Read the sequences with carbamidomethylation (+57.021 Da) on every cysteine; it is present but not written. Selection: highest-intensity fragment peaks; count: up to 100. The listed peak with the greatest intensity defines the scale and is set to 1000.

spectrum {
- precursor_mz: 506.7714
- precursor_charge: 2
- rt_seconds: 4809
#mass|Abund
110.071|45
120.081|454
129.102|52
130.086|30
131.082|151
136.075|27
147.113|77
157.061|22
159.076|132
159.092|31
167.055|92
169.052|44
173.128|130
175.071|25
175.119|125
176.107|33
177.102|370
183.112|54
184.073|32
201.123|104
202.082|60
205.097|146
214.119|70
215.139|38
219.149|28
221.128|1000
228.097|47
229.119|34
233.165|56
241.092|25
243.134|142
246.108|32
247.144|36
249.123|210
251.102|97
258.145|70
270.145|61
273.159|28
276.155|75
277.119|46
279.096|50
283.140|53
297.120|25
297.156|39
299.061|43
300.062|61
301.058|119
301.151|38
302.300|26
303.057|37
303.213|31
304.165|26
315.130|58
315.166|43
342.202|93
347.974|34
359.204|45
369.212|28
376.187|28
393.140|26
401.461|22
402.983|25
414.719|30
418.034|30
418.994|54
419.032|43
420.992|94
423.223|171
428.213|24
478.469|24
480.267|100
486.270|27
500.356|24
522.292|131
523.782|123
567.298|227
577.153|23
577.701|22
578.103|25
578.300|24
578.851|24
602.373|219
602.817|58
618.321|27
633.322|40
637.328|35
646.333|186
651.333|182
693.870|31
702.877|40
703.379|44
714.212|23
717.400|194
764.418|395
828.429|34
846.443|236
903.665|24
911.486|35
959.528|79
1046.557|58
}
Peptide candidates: {"TFIEVFEK": "secure, 99%"}
Modifications: none | Chemical formula: C49H73N9O14 | Monoisotopic mass: 1011.5277 Da | Precursor error: +0.5 ppm | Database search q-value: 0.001 | From protein: GMP synthase [glutamine-hydrolyzing] (A0A0F7SW37) | Cleavage: one end was not made by the enzyme
Assigned peaks: 147.11 (y1) | 276.16 (y2) | 423.22 (y3) | 522.29 (y4) | 651.33 (y5) | 764.42 (y6) | 911.49 (y7) | 249.12 (b2) | 129.10 (y1-H2O) | 130.09 (y1-NH3) | 258.15 (y2-H2O) | 633.32 (y5-H2O) | 221.13 (a2) | 342.20 (int IEV) | 376.19 (int EVF) | 120.08 (immonium F)

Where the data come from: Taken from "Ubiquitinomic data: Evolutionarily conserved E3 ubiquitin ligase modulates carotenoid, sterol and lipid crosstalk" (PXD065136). The specimen is from Phaffia rhodozyma. Sample conditions: strain: CBS 6938; material: cells; time: 12 h culture; extract: K-ε-GG ubiquitin remnant peptide enrichment. Proteins were subjected to digestion with trypsin. Run on Q Exactive HF-X, fragmented with HCD.